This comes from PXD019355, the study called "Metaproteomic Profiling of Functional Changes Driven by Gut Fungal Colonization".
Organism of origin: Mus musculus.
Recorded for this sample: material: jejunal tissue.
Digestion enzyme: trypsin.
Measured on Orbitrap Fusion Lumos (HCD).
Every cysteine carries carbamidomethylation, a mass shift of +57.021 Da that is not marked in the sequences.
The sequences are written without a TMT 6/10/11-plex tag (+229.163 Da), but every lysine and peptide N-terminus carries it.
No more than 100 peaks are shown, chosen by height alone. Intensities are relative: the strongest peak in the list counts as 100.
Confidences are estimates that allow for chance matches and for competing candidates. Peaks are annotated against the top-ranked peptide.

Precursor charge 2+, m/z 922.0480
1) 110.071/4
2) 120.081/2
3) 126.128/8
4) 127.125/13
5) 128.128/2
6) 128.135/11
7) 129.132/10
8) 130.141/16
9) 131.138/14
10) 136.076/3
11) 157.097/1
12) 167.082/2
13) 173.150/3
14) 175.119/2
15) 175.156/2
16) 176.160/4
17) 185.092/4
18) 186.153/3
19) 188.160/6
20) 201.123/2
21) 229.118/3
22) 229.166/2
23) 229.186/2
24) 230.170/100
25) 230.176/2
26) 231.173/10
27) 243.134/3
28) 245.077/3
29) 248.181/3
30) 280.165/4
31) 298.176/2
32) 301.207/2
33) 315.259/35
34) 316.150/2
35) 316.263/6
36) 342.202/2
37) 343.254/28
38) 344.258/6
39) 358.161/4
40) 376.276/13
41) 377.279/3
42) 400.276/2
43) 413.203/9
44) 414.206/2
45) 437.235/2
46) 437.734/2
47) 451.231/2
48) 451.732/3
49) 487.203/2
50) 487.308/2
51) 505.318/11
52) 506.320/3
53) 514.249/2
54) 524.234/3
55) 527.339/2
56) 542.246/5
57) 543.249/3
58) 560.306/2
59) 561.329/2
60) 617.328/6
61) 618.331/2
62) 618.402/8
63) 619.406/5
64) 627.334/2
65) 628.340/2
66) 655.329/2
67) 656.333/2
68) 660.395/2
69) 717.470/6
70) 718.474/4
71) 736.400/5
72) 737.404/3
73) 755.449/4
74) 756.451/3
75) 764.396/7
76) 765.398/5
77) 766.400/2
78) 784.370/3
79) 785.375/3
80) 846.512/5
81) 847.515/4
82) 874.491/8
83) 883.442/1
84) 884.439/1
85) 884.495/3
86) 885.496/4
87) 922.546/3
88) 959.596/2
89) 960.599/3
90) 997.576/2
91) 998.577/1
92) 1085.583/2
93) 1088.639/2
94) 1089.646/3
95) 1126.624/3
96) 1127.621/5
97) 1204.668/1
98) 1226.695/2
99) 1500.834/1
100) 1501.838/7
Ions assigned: tag reporter 126.128 | tag reporter 127.125 | tag reporter 128.128 | tag reporter 128.135 | tag reporter 129.132 | tag reporter 130.141 | tag reporter 131.138 | whole tag 230.170 | whole tag 13C 231.173 | int(PSL-H2O) 280.165 | int(PSL) 298.176 | a1 315.259 | int(SLD) 316.150 | a1 13C 316.263 | int(LEV) 342.202 | b1 343.254 | b1 13C 344.258 | int(LDE) 358.161 | y1 376.276 | y1 13C 377.279 | int(PSLD) 413.203 | int(PSLD) 13C 414.206 | int(DELE) 487.203 | y2-H2O 487.308 | y2 505.318 | y2 13C 506.320 | b3 527.339 | int(PSLDE) 542.246 | int(PSLDE) 13C 543.249 | y3 618.402 | y3 13C 619.406 | int(PSLDEL) 655.329 | int(PSLDEL) 13C 656.333 | y4 717.470 | y4 13C 718.474 | b5 755.449 | b5 13C 756.451 | y5 846.512 | y5 13C 847.515 | b6 884.495 | y6 959.596 | b7 997.576 | b7 13C 998.577 | y7 1088.639 | y7 13C 1089.646 | b8 1126.624 | y11 1500.834
Candidates:
  IPSLDELEVIEK 0.99
Modified residues: only the fixed ones
Calculated monoisotopic mass: 1842.0756 Da
Precursor mass error: +3.2 ppm
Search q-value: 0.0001
Protein match: Sodium-dependent neutral amino acid transporter B(0)AT1 (Slc6a19, Q9D687)
Residues: 15-26
Protein's organism: Mus musculus